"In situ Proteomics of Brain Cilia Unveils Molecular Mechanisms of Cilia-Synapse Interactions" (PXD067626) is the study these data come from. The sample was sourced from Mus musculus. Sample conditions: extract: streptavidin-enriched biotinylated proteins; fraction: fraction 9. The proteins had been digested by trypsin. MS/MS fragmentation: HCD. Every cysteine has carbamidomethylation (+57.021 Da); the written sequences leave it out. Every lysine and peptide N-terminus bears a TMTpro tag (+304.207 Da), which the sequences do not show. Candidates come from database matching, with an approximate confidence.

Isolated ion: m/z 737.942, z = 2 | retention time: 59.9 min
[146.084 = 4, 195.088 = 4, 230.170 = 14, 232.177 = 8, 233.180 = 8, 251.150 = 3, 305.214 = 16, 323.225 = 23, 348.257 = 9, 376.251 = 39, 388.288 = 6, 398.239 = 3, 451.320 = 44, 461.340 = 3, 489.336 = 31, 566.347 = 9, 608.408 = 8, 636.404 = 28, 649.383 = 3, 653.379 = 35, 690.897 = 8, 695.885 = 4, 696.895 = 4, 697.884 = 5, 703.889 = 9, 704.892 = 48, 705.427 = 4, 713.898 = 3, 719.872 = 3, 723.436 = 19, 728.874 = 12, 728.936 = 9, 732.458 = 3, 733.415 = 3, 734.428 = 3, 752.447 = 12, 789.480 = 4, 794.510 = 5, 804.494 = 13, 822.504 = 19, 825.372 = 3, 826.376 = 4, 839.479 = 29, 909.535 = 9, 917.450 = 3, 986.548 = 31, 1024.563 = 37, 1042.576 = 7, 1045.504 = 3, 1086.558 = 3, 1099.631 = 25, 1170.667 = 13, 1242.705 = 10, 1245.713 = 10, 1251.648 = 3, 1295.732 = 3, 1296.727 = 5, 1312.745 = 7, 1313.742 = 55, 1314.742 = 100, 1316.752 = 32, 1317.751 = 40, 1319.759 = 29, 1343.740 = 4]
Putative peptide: ALFSVSDK, 0.99
Formula: C55[13C]14H113N11[15N]4O19
Neutral mass: 1473.869 Da
Peptide ends: one end was not made by the enzyme
Peak assignments: 451.32 is y1, 566.35 is y2, 653.38 is y3, 752.45 is y4, 839.48 is y5, 986.55 is y6, 1099.63 is y7, 376.25 is b1, 489.34 is b2, 636.40 is b3, 723.44 is b4, 822.50 is b5, 909.54 is b6, 1024.56 is b7, 705.43 is b4-H2O, 804.49 is b5-H2O, 348.26 is a1, 461.34 is a2, 608.41 is a3, 794.51 is a5, 728.94 is precursor-H2O^2, 305.21 is intact tag